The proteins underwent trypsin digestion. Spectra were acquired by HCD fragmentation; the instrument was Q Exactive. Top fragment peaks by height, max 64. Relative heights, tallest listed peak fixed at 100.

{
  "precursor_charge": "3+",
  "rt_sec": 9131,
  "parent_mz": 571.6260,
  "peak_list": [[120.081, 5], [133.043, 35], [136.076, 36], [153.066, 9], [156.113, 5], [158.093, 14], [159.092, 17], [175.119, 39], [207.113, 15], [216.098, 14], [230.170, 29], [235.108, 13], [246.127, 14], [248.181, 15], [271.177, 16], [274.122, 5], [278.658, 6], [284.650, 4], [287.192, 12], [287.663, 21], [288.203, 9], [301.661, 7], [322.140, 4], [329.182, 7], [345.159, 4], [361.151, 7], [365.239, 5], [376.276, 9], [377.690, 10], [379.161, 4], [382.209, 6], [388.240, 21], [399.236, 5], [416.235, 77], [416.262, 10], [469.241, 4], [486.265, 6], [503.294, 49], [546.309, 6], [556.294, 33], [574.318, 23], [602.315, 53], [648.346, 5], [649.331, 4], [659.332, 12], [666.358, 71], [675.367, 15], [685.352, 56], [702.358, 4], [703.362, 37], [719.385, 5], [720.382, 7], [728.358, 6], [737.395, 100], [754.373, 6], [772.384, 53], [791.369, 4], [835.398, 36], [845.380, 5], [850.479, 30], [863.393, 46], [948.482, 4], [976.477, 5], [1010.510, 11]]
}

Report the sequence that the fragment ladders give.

Given a precursor m/z of 571.6260 and a charge of 3+, the neutral mass equals 1711.856 Da.

y ladder, starting at 19.018 for water plus a proton, read from the C-terminus:
y1 175.119: +156.101 = R
y2 288.203: +113.084 = L/I
y3 416.262: +128.059 = Q
y4 503.294: +87.032 = S
y5 666.358: +163.064 = Y
y6 737.395: +71.037 = A
y7 850.479: +113.084 = L/I
y8 1010.510: +160.031 = C(+57.02)
MH+ minus the last y ion: 702.35 = a gap (residues unknown)

b ladder (N-terminus first), start = proton (1.007):
b1 287.192: +286.185 = G with the terminal +229.16
b2 416.235: +129.043 = E
b3 602.315: +186.080 = W
b4 703.362: +101.047 = T
b5 863.393: +160.031 = C(+57.02)
b6 976.477: +113.084 = L/I

This spectrum was matched to [+229.1629]-GEWTC[+57.0215]IAYSQLR, which has a computed mass of 1711.855 Da. The ladders do not distinguish L from I.

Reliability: 0.99
Fragment assignments: 175.119 y(1) +R | 288.203 y(2) +L | 416.262 y(3) +Q | 503.294 y(4) +S | 666.358 y(5) +Y | 737.395 y(6) +A | 850.479 y(7) +I | 1010.510 y(8) +C[+57.0215] | 287.192 b(1) +[+229.1629]-G | 416.235 b(2) +E | 602.315 b(3) +W | 703.362 b(4) +T | 863.393 b(5) +C[+57.0215] | 976.477 b(6) +I | 158.093 y(1)-NH3 | 271.177 y(2)-NH3 | 399.236 y(3)-NH3 | 486.265 y(4)-NH3 | 648.346 y(5)-H2O | 719.385 y(6)-H2O | 685.352 b(4)-H2O | 845.380 b(5)-H2O | 388.240 a(2) | 574.318 a(3) | 675.367 a(4) | 835.398 a(5) | 948.482 a(6) | 207.113 AY-CO internal | 216.098 SQ internal | 235.108 AY internal | 246.127 C[+57.0215]I-CO internal | 274.122 C[+57.0215]I internal | 322.140 AYS internal | 329.182 SQL internal | 345.159 C[+57.0215]IA internal | 361.151 YSQ-H2O internal | 379.161 YSQ internal | 133.043 imm C(cam) | 136.076 imm Y | 159.092 imm W | 230.170 intact tag